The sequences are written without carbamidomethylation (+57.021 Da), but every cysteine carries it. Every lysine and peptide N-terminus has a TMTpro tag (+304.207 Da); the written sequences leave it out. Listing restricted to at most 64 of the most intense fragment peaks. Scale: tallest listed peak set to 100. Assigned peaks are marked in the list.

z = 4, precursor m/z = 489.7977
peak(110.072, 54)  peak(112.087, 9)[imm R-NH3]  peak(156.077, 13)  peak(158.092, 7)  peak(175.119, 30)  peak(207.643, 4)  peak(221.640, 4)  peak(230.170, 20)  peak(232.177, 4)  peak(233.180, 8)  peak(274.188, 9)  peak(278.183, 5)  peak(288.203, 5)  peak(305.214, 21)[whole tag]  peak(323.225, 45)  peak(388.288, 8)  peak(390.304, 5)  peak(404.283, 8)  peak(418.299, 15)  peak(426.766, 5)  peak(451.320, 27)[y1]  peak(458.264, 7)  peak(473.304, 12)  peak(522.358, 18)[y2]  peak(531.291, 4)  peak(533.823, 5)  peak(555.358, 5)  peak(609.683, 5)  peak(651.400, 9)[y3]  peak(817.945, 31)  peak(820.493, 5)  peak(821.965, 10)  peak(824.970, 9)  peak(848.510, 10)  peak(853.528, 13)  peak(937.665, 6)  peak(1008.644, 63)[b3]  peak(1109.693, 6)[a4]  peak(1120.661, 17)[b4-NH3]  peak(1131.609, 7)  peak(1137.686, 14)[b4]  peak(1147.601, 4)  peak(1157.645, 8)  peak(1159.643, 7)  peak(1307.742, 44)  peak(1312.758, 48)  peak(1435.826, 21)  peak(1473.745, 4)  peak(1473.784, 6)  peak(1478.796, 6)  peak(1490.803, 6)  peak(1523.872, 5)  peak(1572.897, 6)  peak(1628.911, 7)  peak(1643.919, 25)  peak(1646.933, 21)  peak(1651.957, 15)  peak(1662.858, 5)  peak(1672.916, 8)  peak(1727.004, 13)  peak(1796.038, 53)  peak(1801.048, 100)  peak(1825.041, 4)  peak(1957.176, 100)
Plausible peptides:
- RKDEPAEAK: 0.90
Formula: C67[13C]21H149N17[15N]6O25
Monoisotopic mass: 1955.1622 Da
Precursor error: -0.2 ppm
Explained intensity: 17%
Bonds covered: 5 of 8
Protein's organism: Python bivittatus
Precursor neutral mass: 1955.162 Da
Residues whose order the peaks leave open: R1-D3, P5-A6

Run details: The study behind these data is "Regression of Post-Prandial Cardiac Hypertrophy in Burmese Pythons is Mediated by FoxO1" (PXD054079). The sample under study is from Python bivittatus. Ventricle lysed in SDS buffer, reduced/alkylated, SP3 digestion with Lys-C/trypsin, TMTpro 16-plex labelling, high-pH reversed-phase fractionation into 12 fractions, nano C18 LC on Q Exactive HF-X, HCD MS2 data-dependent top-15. Recorded for this sample: material: heart ventricle tissue; mixed: pooled feeding timepoints (TMT multiplex). The protease used was trypsin. The spectra were recorded on Q Exactive HF-X. These are deconvoluted peaks, so an ion of higher charge, the precursor included, can appear at its 1+ m/z.